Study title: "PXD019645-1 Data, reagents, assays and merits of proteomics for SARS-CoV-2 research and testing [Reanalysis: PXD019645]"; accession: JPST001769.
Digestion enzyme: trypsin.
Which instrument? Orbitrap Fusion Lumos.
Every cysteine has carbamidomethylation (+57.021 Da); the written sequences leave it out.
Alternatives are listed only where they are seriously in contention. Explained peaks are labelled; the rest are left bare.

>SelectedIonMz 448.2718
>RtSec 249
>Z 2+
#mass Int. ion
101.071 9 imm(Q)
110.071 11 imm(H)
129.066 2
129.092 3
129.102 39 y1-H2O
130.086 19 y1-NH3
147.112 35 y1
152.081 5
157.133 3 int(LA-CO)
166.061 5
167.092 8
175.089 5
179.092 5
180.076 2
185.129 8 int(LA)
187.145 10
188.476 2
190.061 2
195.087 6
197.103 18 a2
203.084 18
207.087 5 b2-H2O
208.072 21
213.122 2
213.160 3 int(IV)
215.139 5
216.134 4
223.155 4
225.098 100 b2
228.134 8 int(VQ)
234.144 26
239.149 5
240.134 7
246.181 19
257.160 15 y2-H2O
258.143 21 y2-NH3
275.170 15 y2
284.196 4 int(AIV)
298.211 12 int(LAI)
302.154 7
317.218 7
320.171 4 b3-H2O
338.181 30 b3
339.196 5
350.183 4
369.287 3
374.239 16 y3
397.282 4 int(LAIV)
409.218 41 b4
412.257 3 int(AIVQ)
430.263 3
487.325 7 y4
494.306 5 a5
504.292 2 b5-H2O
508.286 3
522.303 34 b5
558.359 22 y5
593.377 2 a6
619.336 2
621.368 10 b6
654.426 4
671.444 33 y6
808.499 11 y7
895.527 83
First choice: SHLAIVQK
Conf.: 99%
PTMs: none
Formula: C40H70N12O11
Error: +0.4 ppm
Matched intensity: 66%
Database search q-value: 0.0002
Stretches of unproven order: none